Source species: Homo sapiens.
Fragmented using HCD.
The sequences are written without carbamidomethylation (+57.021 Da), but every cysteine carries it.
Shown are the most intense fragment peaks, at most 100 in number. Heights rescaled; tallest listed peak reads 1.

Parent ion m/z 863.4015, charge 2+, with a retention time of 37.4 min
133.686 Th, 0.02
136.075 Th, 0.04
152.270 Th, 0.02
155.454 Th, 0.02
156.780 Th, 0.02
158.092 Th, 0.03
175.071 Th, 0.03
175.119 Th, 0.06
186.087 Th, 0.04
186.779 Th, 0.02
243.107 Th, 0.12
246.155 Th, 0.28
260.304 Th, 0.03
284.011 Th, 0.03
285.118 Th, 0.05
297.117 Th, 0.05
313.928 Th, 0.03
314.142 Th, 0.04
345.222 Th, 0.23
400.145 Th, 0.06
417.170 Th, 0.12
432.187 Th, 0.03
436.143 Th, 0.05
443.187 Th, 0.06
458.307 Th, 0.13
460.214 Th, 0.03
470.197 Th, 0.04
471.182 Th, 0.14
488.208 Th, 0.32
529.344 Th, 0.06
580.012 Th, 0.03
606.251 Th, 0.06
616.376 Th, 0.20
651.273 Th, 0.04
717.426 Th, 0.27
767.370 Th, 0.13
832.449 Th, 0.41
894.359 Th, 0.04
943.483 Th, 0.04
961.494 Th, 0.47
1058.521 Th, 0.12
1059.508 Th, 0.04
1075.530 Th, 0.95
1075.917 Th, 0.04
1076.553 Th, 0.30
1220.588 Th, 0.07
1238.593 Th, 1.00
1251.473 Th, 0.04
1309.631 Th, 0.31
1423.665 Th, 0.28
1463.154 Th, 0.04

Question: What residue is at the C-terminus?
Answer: R = arginine.

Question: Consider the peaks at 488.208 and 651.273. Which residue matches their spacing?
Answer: The spacing comes out at 163.065. That corresponds to tyrosine (Y), residue mass 163.063.

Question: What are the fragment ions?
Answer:
175.119  y1 +R
246.155  y2 +A
345.222  y3 +V
458.307  y4 +L
529.344  y5 +A
616.376  y6 +S
717.426  y7 +T
832.449  y8 +D
961.494  y9 +E
1075.530  y10 +N
1238.593  y11 +Y
1309.631  y12 +A
1423.665  y13 +N
175.071  b2 +SS
417.170  b4 +QN
488.208  b5 +A
651.273  b6 +Y
894.359  b8 +NE
158.092  y1-NH3
943.483  y9-H2O
1058.521  y10-NH3
1220.588  y11-H2O
767.370  y14-H2O^2
285.118  b3-H2O
400.145  b4-NH3
470.197  b5-H2O
471.182  b5-NH3
1251.473  b12-NH3
460.214  a5
186.087  NA internal
243.107  QN internal
314.142  QNA internal
136.075  immonium Y

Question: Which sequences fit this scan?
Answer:
* SSQNAYNEDTSALVAR - firm, 99%

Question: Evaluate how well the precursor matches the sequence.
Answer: Theoretical m/z = 863.4056, thus error = -4.7 ppm.

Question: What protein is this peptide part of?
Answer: DNA replication complex GINS protein PSF3 (GINS3, Q9BRX5), residues 152 to 167.

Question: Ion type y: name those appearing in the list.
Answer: y1, y2, y3, y4, y5, y6, y7, y8, y9, y10, y11, y12 and y13.